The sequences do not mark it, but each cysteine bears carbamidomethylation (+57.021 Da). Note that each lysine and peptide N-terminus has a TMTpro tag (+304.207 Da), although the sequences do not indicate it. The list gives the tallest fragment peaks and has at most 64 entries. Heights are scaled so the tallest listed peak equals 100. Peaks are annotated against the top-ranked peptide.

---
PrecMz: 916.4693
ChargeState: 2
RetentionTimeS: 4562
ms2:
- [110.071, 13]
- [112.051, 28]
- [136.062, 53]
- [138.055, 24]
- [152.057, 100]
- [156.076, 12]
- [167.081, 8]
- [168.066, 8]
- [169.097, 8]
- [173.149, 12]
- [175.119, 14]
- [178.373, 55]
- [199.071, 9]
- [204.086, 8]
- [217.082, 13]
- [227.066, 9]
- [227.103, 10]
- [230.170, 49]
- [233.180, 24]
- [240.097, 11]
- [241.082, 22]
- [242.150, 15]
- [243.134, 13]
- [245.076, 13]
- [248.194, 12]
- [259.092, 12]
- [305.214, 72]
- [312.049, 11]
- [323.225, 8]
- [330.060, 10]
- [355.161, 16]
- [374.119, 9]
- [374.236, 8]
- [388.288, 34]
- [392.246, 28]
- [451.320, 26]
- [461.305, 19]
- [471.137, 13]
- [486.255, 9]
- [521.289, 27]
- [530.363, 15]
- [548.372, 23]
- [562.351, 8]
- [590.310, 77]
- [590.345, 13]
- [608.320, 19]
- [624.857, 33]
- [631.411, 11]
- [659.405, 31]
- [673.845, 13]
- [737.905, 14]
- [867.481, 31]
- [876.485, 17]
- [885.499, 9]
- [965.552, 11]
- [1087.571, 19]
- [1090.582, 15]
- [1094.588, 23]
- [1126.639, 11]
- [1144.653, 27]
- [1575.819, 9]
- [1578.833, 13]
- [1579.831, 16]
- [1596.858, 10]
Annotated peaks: 242.150 y2-H2O; 243.134 y2-NH3; 305.214 whole tag; 355.161 int(PEQ); 392.246 b1; 486.255 y4; 521.289 b2; 590.310 b3-H3PO4; 624.857 b6-H3PO4++; 659.405 int(PKE); 673.845 b6++; 737.905 b8-H3PO4++; 867.481 prec-H3PO4++; 885.499 int(PKEPE); 1126.639 y7-H2O; 1144.653 y7
Top candidate: SES[Phospho]PKEPEQL
Probability correct: 0.99
Competing matches: none
Mods: phosphorylation on S3 | Chemical formula: C64[13C]14H129N14[15N]4O29P | Precursor error: -1.2 ppm | Explained intensity: 32% | Backbone bonds with an ion: 4 of 9 | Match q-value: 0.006 | Source protein: Heterogeneous nuclear ribonucleoprotein A1 (Hnrnpa1, P49312) | Peptide ends: one end was not made by the enzyme | Stretches of unproven order: P4-E6, P7-L10

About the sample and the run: organism=Mus musculus. Recorded for this sample: material: pancreas tissue; extract: phosphopeptide enrichment (Fe-NTA). Proteins were cut into peptides with trypsin. Tandem mass spectra were obtained on Orbitrap Fusion Lumos by means of HCD fragmentation.